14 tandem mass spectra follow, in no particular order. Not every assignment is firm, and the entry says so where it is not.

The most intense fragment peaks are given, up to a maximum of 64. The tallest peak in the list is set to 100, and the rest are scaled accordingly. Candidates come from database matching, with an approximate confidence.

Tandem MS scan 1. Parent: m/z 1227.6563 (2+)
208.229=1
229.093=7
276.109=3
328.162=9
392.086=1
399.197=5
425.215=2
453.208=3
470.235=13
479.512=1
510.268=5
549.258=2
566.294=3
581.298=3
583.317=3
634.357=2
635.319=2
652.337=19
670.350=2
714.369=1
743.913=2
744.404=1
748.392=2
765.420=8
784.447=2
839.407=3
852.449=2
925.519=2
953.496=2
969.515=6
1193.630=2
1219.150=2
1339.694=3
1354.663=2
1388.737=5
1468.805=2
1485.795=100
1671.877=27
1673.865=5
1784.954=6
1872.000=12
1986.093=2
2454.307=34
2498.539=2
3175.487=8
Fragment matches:
- 634.357: y(5)
- 1388.737: y(13)
- 1485.795: y(14) +P
- 1671.877: y(15) +W
- 1784.954: y(16) +L
- 1872.000: y(17) +S
- 229.093: b(2) +NN
- 328.162: b(3) +V
- 399.197: b(4) +A
- 470.235: b(5) +A
- 583.317: b(6) +I
- 670.350: b(7) +S
- 969.515: b(9) +LW
- 453.208: b(5)-NH3
- 566.294: b(6)-NH3
- 652.337: b(7)-H2O
- 765.420: b(8)-H2O
- 1219.150: precursor-NH3 2+
- 2454.307: precursor
Possible peptides:
  NNVAAISLWPGPVSTEAIKDMLK [highly likely]
Bond coverage: 10 of 22
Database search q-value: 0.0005
Residues whose order the peaks leave open: G11-I18, K19-K23

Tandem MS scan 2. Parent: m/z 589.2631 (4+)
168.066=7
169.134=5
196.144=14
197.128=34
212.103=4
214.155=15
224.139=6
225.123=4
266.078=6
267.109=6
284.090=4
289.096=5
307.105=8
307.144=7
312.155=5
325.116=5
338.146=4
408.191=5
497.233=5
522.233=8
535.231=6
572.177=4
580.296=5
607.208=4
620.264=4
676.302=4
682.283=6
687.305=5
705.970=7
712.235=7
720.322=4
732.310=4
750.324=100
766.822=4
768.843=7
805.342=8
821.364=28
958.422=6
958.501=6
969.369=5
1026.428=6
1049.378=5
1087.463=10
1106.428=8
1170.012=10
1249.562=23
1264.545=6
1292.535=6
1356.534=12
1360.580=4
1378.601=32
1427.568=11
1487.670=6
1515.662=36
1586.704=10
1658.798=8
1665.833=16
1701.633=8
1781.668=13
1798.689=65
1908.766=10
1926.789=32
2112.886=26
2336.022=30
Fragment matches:
- 307.144: y(2) +C[Carbamidomethyl]K
- 408.191: y(3) +T
- 522.233: y(4) +N
- 750.324: y(6) +PM
- 821.364: y(7) +A
- 958.422: y(8) +H
- 1087.463: y(9) +E
- 225.123: b(2) +[Gln->pyro-Glu]-QI
- 312.155: b(3) +S
- 732.310: y(6)-H2O
- 535.231: y(9)-H2O 2+
- 1356.534: y(12)-NH3
- 1427.568: y(13)-NH3
- 1701.633: y(15)-NH3
- 1798.689: y(16)-NH3
- 1926.789: y(17)-NH3
- 2112.886: y(19)-NH3
- 1249.562: b(12)-H2O
- 1378.601: b(13)-H2O
- 1515.662: b(14)-H2O
- 1586.704: b(15)-H2O
- 197.128: a(2)
- 212.103: internal PN
- 267.109: internal EH
- 338.146: internal EHA
Possible peptides:
  [Gln->pyro-Glu]-QISVKPNC[Carbamidomethyl]ANGDEHAPMNTC[Carbamidomethyl]K [highly likely]
Bond coverage: 9 of 20
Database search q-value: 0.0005
Residues whose order the peaks leave open: Q1-I2, V4-D12, P16-M17, C20-K21

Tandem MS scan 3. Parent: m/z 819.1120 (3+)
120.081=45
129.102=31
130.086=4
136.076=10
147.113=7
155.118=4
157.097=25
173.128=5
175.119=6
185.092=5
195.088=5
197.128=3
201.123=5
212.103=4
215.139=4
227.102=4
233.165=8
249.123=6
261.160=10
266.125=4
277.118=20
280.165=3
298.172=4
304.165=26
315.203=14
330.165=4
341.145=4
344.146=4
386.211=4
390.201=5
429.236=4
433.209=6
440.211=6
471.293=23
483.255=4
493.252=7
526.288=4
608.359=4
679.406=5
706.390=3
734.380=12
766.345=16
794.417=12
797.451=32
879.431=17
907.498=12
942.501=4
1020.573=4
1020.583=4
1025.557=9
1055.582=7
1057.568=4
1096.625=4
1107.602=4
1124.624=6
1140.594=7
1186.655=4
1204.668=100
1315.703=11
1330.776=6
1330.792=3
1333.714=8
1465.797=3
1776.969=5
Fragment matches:
- 147.113: y(1) +K
- 315.203: y(3) +PA
- 797.451: y(8)
- 1025.557: y(10) +DL
- 1140.594: y(11) +D
- 942.501: b(8)
- 1055.582: b(9) +L
- 129.102: y(1)-H2O
- 130.086: y(1)-NH3
- 201.123: y(2)-NH3
- 298.172: y(3)-NH3
- 341.145: internal PNE
- 344.146: internal LDD
- 440.211: internal PNEV
- 483.255: internal PSNLA
- 120.081: Imm-F
Possible peptides:
  FKVQPNEVLFLDDLPSNLAPAK [highly likely]
Bond coverage: 7 of 21
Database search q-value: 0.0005
Residues whose order the peaks leave open: F1-V8, F10-L11, D13-L14, P15-A19, P20-A21

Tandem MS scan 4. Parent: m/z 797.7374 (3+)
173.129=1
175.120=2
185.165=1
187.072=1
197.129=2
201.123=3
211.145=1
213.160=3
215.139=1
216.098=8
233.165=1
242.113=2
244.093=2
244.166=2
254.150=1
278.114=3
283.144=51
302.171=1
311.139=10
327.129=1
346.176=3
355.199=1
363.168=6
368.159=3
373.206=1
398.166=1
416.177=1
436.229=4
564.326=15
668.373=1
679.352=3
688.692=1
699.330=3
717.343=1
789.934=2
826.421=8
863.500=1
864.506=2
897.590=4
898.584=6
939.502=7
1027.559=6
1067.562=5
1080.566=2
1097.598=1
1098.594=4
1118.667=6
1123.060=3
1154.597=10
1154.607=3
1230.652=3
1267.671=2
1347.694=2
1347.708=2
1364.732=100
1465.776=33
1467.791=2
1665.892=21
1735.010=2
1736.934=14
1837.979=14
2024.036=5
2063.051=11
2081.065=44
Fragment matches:
- 175.120: y(1) +R
- 436.229: y(3) +FN
- 564.326: y(4) +K
- 679.352: y(5) +D
- 826.421: y(6) +F
- 939.502: y(7) +L
- 1067.562: y(8) +Q
- 1154.597: y(9) +S
- 1267.671: y(10) +L
- 1364.732: y(11) +P
- 1465.776: y(12) +T
- 789.934: y(13) 2+ +L
- 1665.892: y(14) +S
- 1736.934: y(15) +A
- 1837.979: y(16) +T
- 2024.036: y(18) +GE
- 2081.065: y(19) +G
- 311.139: b(2) +FY
- 368.159: b(3) +G
- 1347.708: y(11)-NH3
- 2063.051: y(19)-H2O
- 283.144: a(2)
- 173.129: internal SL-CO
- 187.072: internal GE
- 197.129: internal LT-H2O
- 201.123: internal SL
- 211.145: internal PL
- 215.139: internal LT
- 216.098: internal SQ
- 244.093: internal GGE
- 278.114: internal YGG
- 302.171: internal SLT
- 373.206: internal TASL
Possible peptides:
  FYGGETASLTPLSQLFDKFNR [almost certain]
Bond coverage: 17 of 20
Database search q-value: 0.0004
Residues whose order the peaks leave open: F1-Y2, G4-E5, F19-N20

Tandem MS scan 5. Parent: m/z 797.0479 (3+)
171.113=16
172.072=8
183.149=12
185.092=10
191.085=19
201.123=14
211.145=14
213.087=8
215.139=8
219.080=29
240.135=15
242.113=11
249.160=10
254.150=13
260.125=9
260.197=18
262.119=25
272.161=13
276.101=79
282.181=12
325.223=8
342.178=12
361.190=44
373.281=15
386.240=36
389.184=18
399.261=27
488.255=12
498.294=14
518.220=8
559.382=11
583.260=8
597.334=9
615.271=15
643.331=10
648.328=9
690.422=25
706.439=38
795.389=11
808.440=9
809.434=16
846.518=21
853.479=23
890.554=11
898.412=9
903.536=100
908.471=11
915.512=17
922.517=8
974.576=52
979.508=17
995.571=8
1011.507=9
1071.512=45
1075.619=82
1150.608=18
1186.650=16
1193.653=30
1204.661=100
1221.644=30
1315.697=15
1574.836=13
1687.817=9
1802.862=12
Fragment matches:
- 386.240: y(4)
- 1071.512: y(10)
- 1011.507: b(9)
- 201.123: y(2)-NH3
- 272.161: y(3)-NH3
- 597.334: y(6)-NH3
Possible peptides:
  VVDNEPPFIFC[Carbamidomethyl]PDNMEVPAAK [about even]

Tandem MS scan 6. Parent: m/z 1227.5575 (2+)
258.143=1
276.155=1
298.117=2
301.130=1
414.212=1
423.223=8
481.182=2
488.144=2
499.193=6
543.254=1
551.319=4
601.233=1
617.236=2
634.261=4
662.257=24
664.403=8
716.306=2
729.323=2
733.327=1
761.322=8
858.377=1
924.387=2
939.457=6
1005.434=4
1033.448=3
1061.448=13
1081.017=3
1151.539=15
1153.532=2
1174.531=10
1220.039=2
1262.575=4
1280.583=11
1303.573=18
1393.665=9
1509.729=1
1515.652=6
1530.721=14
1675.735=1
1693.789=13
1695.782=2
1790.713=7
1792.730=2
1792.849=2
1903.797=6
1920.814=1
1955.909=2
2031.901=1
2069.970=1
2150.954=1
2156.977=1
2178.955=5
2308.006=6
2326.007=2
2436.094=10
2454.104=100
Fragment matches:
- 276.155: y(2) +EK
- 423.223: y(3) +F
- 551.319: y(4) +K
- 664.403: y(5) +L
- 939.457: y(7) +C[Carbamidomethyl]D
- 1151.539: y(9) +PD
- 1280.583: y(10) +E
- 1393.665: y(11) +I
- 1530.721: y(12) +H
- 1693.789: y(13) +Y
- 1792.849: y(14) +V
- 1955.909: y(15) +Y
- 2069.970: y(16) +N
- 2156.977: y(17) +S
- 298.117: b(2) +[Gln->pyro-Glu]-QW
- 499.193: b(4) +SN
- 662.257: b(5) +Y
- 761.322: b(6) +V
- 924.387: b(7) +Y
- 1061.448: b(8) +H
- 1174.531: b(9) +I
- 1303.573: b(10) +E
- 1515.652: b(12) +PD
- 1790.713: b(14) +C[Carbamidomethyl]D
- 1903.797: b(15) +L
- 2031.901: b(16) +K
- 2178.955: b(17) +F
- 2308.006: b(18) +E
- 258.143: y(2)-H2O
- 1262.575: y(10)-H2O
- 481.182: b(4)-H2O
- 634.261: a(5)
- 733.327: a(6)
- 1033.448: a(8)
- 2150.954: a(17)
- 2454.104: precursor
- 301.130: internal YH
- 414.212: internal YHI
- 488.144: internal PDC[Carbamidomethyl]D
- 543.254: internal YHIE
- 729.323: internal PDC[Carbamidomethyl]DLK
Possible peptides:
  [Gln->pyro-Glu]-QWSNYVYHIEPDC[Carbamidomethyl]DLKFEK [almost certain]
Bond coverage: 15 of 18
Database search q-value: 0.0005
Residues whose order the peaks leave open: Q1-W2, P11-D12, C13-D14

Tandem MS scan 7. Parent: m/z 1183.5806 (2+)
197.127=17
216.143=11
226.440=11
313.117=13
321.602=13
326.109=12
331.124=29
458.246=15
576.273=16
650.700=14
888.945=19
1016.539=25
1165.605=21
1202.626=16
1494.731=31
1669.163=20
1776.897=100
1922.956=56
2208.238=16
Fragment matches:
- 576.273: y(5)
- 1016.539: y(9)
- 1202.626: y(11) +SV
- 1494.731: y(13) +YE
- 1922.956: y(17)
- 331.124: b(3) +TND
- 313.117: b(3)-H2O
Possible peptides:
  TNDLPISMYESVIDLVNGETR [highly likely]
Bond coverage: 6 of 20
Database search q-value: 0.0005
Residues whose order the peaks leave open: T1-D3, P5-M8, Y9-E10, S11-V12, I13-V16, N17-R21

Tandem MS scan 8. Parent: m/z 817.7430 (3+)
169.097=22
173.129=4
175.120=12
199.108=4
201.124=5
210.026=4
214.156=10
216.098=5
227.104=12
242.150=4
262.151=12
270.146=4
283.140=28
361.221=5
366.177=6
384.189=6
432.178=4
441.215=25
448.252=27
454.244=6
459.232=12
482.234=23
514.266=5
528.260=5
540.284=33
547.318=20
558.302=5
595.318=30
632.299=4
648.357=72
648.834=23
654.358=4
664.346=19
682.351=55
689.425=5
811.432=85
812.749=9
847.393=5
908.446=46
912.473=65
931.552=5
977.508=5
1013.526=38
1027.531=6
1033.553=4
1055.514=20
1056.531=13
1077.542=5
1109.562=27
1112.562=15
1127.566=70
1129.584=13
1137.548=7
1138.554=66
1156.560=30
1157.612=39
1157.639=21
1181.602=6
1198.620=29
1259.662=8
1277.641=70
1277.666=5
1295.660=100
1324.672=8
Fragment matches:
- 175.120: y(1) +R
- 262.151: y(2) +S
- 361.221: y(3) +V
- 448.252: y(4) +S
- 547.318: y(5) +V
- 811.432: y(7) +YT
- 912.473: y(8) +T
- 1013.526: y(9) +T
- 1127.566: y(10) +N
- 1198.620: y(11) +A
- 1295.660: y(12) +P
- 201.124: b(2) +LS
- 482.234: b(5) +SGH
- 595.318: b(6) +L
- 682.351: b(7) +S
- 908.446: b(9) +PE
- 1055.514: b(10) +F
- 528.260: b(10) 2+
- 1156.560: b(11) +T
- 1109.562: y(10)-H2O
- 1277.641: y(12)-H2O
- 270.146: b(3)-H2O
- 664.346: b(7)-H2O
- 1138.554: b(11)-H2O
- 173.129: a(2)
- 454.244: a(5)
- 654.358: a(7)
- 169.097: internal PA
- 199.108: internal TP
- 216.098: internal NT
- 227.104: internal PE
- 283.140: internal PAN
- 384.189: internal TPAN
Possible peptides:
  LSSGHLSPEFTPANTTYTVSVSR [almost certain]
Bond coverage: 17 of 22
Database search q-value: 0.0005
Residues whose order the peaks leave open: L1-S2, S3-H5, P8-E9, Y17-T18

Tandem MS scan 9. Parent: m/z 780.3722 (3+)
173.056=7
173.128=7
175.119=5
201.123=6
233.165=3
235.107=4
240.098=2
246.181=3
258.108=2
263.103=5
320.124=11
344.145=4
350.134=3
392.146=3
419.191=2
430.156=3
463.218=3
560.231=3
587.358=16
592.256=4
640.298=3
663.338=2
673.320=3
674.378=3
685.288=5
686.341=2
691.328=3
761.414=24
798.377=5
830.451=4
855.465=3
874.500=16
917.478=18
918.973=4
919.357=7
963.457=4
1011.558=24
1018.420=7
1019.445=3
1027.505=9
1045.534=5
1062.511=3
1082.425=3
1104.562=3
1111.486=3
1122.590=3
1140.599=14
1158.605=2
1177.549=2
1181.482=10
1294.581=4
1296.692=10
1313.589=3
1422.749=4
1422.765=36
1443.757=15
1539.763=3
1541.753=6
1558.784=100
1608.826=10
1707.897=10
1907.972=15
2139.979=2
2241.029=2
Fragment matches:
- 246.181: y(2) +VK
- 587.358: y(5) +PMI
- 830.451: y(7) +NE
- 917.478: y(8) +S
- 1045.534: y(9) +Q
- 1158.605: y(10) +L
- 201.123: b(2) +VT
- 919.357: b(8)
- 1018.420: b(9) +V
- 1181.482: b(10) +Y
- 1294.581: b(11) +L
- 1027.505: y(9)-H2O
- 1140.599: y(10)-H2O
- 173.128: a(2)
Possible peptides:
  VTGDYDHMVYLQSNEPMIVK [highly likely]
Bond coverage: 9 of 19
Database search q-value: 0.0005
Residues whose order the peaks leave open: V1-T2, G3-M8, N14-E15, P16-I18, V19-K20

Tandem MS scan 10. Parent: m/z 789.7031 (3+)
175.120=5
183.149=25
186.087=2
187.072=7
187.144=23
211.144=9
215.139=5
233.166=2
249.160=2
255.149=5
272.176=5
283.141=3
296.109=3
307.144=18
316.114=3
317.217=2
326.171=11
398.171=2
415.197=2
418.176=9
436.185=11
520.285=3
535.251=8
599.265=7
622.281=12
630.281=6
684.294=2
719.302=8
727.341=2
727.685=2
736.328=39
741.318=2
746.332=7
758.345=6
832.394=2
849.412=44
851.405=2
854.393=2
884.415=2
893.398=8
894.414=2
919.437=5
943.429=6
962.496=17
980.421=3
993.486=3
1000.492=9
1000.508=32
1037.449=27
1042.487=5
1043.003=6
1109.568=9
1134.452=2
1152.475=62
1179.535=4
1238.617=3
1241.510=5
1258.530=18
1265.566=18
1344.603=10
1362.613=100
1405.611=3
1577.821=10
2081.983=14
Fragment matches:
- 307.144: y(2) +C[Carbamidomethyl]K
- 436.185: y(3) +E
- 535.251: y(4) +V
- 622.281: y(5) +S
- 736.328: y(6) +N
- 849.412: y(7) +I
- 962.496: y(8) +L
- 1109.568: y(9) +F
- 1238.617: y(10) +E
- 415.197: b(3) +WLD
- 630.281: b(5) +SQ
- 758.345: b(6) +Q
- 943.429: b(8) +GQ
- 1258.530: b(11) +GEE
- 1405.611: b(12) +F
- 418.176: y(3)-H2O
- 719.302: y(6)-NH3
- 832.394: y(7)-NH3
- 741.318: b(6)-NH3
- 1241.510: b(11)-NH3
- 272.176: a(2)
- 316.114: internal GEE
Possible peptides:
  WLDSQQGQGEEFLINSVEC[Carbamidomethyl]K [almost certain]
Bond coverage: 13 of 19
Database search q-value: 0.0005
Residues whose order the peaks leave open: W1-D3, S4-Q5, G7-Q8, G9-E10, C19-K20

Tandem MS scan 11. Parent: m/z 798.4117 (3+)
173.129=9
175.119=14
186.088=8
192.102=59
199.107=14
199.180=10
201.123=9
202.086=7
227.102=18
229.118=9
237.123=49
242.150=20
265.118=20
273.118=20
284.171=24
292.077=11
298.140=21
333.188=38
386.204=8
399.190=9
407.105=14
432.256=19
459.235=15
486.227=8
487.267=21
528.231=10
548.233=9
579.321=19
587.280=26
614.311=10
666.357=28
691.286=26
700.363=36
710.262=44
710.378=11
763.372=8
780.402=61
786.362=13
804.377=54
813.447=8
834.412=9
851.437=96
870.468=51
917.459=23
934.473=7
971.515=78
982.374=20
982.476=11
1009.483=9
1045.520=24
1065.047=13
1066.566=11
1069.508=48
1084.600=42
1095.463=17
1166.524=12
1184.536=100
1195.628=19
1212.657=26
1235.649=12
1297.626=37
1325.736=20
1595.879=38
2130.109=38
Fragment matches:
- 284.171: y(2) +HK
- 486.227: y(4) +SD
- 587.280: y(5) +T
- 700.363: y(6) +L
- 813.447: y(7) +I
- 870.468: y(8) +G
- 971.515: y(9) +T
- 1084.600: y(10) +L
- 1212.657: y(11) +Q
- 1325.736: y(12) +L
- 1065.047: y(19) 2+
- 710.378: y(19) 3+
- 265.118: b(2) +YT
- 1195.628: y(11)-NH3
- 237.123: a(2)
- 298.140: internal PEA
- 399.190: internal TPEA
- 528.231: internal PEATE
Possible peptides:
  YTPEATEYLLQLTGILTSDHK [almost certain]
Bond coverage: 11 of 20
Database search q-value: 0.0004
Residues whose order the peaks leave open: Y1-T2, P3-L9, S18-D19, H20-K21

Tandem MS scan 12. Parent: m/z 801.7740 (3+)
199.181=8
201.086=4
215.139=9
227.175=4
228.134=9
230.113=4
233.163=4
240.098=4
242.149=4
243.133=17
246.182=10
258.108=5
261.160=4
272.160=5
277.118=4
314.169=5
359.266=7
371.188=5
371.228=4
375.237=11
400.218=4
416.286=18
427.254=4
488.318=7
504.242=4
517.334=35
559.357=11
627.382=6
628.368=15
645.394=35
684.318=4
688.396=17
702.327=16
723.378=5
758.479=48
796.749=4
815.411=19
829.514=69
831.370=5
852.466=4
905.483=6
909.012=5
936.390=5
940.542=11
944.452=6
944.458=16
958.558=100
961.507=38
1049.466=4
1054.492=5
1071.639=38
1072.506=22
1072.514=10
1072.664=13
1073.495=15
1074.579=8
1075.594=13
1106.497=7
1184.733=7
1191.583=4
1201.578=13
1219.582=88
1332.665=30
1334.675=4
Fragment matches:
- 246.182: y(2) +VK
- 359.266: y(3) +L
- 416.286: y(4) +G
- 517.334: y(5) +T
- 645.394: y(6) +Q
- 758.479: y(7) +I
- 829.514: y(8) +A
- 958.558: y(9) +E
- 1071.639: y(10) +I
- 1184.733: y(11) +L
- 371.228: b(4)
- 702.327: b(7) +SDE
- 815.411: b(8) +I
- 944.458: b(9) +E
- 1072.514: b(10) +Q
- 1219.582: b(11) +F
- 1332.665: b(12) +L
- 627.382: y(6)-H2O
- 628.368: y(6)-NH3
- 940.542: y(9)-H2O
- 684.318: b(7)-H2O
- 1201.578: b(11)-H2O
- 1191.583: a(11)
- 199.181: internal LI-CO
- 201.086: internal EA
- 215.139: internal EI-CO
- 227.175: internal LI
- 230.113: internal QT
- 233.163: internal FL-CO
- 240.098: internal EQ-H2O
- 242.149: internal IQ
- 243.133: internal EI
- 258.108: internal EQ
- 261.160: internal FL
- 272.160: internal TGL
- 314.169: internal IEA
- 400.218: internal IQTG
- 427.254: internal LIEA
Possible peptides:
  LGISSDEIEQFLIEAIQTGLVK [almost certain]
Bond coverage: 15 of 21
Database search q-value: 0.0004
Residues whose order the peaks leave open: L1-S4, S5-E7, V21-K22

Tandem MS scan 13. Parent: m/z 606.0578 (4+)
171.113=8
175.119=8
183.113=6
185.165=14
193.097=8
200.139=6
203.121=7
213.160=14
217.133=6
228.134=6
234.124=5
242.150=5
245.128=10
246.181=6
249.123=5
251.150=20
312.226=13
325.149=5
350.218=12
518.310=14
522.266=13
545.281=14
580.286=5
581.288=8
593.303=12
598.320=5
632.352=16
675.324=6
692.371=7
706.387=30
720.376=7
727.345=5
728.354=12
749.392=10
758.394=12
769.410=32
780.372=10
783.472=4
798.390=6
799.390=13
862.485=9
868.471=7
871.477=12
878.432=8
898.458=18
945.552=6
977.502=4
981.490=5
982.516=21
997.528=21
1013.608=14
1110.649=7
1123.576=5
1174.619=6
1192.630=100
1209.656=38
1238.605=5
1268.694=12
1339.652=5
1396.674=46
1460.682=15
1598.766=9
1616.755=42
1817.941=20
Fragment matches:
- 246.181: y(2) +VK
- 1123.576: y(9)
- 1238.605: y(10) +D
- 1339.652: y(11) +T
- 1396.674: y(12) +G
- 780.372: y(13) 2+ +Y
- 1616.755: y(14) +G
- 522.266: b(5)
- 706.387: b(7) +LA
- 862.485: b(9) +VG
- 1598.766: b(16)
- 228.134: internal AVG
Possible peptides:
  LDHGVLAVGYGTDDGKDYWLVK [highly likely]
Bond coverage: 10 of 21
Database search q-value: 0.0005
Residues whose order the peaks leave open: L1-V5, L6-A7, D14-K16, D17-L20, V21-K22

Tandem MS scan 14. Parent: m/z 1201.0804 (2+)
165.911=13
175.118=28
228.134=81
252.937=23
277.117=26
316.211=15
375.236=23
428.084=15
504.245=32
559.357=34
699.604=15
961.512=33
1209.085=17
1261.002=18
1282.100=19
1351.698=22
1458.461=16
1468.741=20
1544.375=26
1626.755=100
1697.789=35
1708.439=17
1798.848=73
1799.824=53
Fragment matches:
- 175.118: y(1) +R
- 375.236: y(3) +SL
- 559.357: y(5) +AL
- 961.512: y(8) +C[Carbamidomethyl]LE
- 1351.698: y(11) +NYL
- 1626.755: y(13) +C[Carbamidomethyl]D
- 1697.789: y(14) +A
- 1798.848: y(15) +T
- 228.134: b(2) +VQ
- 504.245: b(4) +FE
- 277.117: internal FE
Possible peptides:
  VQFEVTAC[Carbamidomethyl]DNYLC[Carbamidomethyl]LEALSLR [almost certain]
Bond coverage: 10 of 19
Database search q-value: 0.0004
Residues whose order the peaks leave open: V1-Q2, F3-E4, C8-D9, N10-L12, C13-E15, A16-L17, S18-L19

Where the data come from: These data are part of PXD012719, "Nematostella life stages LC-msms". The specimen is from Nematostella vectensis. The peptides come from proteins digested with trypsin. Measurements were performed with Q Exactive as the instrument. Fragments with a clear isotope pattern were recalculated as singly charged ions.